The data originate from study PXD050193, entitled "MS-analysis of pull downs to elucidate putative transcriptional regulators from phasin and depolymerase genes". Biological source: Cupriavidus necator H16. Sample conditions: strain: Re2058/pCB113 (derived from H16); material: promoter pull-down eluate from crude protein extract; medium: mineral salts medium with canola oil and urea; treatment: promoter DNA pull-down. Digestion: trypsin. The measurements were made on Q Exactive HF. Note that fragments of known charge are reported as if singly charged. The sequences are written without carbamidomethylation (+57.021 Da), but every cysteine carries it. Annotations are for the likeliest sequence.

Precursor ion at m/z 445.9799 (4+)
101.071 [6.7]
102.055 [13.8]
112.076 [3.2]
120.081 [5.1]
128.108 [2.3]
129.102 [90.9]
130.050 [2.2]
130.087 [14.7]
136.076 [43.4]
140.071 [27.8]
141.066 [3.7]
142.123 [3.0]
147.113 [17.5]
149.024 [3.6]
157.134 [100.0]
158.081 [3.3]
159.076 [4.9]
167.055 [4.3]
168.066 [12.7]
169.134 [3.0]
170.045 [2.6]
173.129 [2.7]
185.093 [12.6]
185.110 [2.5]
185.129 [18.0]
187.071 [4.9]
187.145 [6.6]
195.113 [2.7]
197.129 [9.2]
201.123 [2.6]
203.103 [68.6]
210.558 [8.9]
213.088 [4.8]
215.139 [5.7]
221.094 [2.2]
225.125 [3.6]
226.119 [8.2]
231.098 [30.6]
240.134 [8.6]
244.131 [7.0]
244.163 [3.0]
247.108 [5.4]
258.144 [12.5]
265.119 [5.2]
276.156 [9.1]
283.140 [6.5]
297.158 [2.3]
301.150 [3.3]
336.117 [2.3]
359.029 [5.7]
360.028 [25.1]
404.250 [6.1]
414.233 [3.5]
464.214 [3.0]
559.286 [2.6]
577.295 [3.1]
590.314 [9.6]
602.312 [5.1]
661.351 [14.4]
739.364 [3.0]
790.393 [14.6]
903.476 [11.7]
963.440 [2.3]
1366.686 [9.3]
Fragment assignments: 147.113 [y1 +K], 276.156 [y2 +E], 404.250 [y3 +K], 590.314 [y5 +GE], 661.351 [y6 +A], 790.393 [y7 +E], 903.476 [y8 +L], 602.312 [y11 2+ +GDK], 1366.686 [y12 +Y], 185.129 [b2 +AL], 129.102 [y1-H2O], 130.087 [y1-NH3], 258.144 [y2-H2O], 739.364 [y13-H2O 2+], 157.134 [a2], 301.150 [internal GDK], 336.117 [internal YGD], 414.233 [internal GDKL], 464.214 [internal YGDK], 102.055 [imm E], 136.076 [imm Y]
What it could be:
1. ALTEYGDKLEAGEKEK | high
Mods: none; Formula: C77H125N19O29; Error: +0.8 ppm; Share of listed intensity explained: 54%; Cleavages seen: 10 of 15; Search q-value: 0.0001; Protein match: Chaperone protein DnaK (dnaK, Q0K757); Protein positions: 550-565; Measured neutral mass: 1779.890 Da; Residues the ladder does not order: A1-L2, T3-E4, G6-K8, G12-E13